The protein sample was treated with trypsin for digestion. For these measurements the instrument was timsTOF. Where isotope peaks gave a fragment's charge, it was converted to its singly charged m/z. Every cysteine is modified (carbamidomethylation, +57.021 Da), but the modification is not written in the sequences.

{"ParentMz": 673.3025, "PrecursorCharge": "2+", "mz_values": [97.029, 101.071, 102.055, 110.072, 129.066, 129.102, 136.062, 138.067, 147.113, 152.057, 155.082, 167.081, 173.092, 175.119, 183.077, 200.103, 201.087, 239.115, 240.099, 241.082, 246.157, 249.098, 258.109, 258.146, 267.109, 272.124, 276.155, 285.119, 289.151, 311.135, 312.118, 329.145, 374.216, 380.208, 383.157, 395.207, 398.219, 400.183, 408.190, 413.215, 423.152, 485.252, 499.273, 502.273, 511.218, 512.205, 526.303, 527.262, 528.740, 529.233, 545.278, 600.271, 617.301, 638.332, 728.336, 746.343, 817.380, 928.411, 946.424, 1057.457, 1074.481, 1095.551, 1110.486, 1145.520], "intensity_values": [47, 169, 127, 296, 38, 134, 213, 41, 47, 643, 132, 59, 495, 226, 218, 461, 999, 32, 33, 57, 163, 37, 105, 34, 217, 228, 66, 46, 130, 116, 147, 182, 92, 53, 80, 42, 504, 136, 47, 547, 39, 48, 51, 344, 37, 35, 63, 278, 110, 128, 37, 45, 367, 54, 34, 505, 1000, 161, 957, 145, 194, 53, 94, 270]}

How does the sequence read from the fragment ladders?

With m/z 673.3025 and charge 2+, the precursor has a neutral mass of 1344.590 Da.

y-ion series, C-terminus onward, starting at 19.018 (water plus a proton):
y1 175.119: +156.101 = R
y2 246.157: +71.038 = A
y3 374.216: +128.059 = Q
y4 502.273: +128.057 = Q
y5 617.301: +115.028 = D
y6 746.343: +129.042 = E
y7 817.380: +71.037 = A
y8 946.424: +129.044 = E
y9 1074.481: +128.057 = Q
y10 1145.520: +71.039 = A
How far from the last y ion to MH+? 200.08 = a gap that could be A + E

The b ions, taken from the N-terminus, build up from a proton (1.007):
b2 201.087: +200.080 = a gap that could be A + E
b3 272.124: +71.037 = A
b4 400.183: +128.059 = Q

Reading, N- to C-terminus: [gap 200.080]AQEAEDQQAR (unresolved stretches are given as masses).

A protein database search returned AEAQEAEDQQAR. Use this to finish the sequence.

AE accounts for the 200.080 gap (calc. 200.080).
Whole peptide: calculated 1344.591 Da, measured 1344.590.

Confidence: very high, 99%
Fragment annotation: 817.380 y(7), 201.087 b(2), 946.424 y(8), 746.343 y(6), 173.092 a(2), 200.103 internal-AQ, 617.301 y(5), 502.273 y(4), 1145.520 y(10), 272.124 b(3), 175.119 y(1), 183.077 b(2)-H2O, 1074.481 y(9), 329.145 internal-EAQ, 101.071 immonium Q, 246.157 y(2), 928.411 y(8)-H2O, 1057.457 y(9)-NH3, 400.183 b(4), 102.055 immonium E, 311.135 internal-EAQ-H2O, 528.740 y(9)-H2O++, 258.109 internal-QE, 374.216 y(3), 383.157 b(4)-NH3, 485.252 y(4)-NH3, 511.218 b(5)-H2O, 512.205 b(5)-NH3, 728.336 y(6)-H2O, 240.099 internal-QE-H2O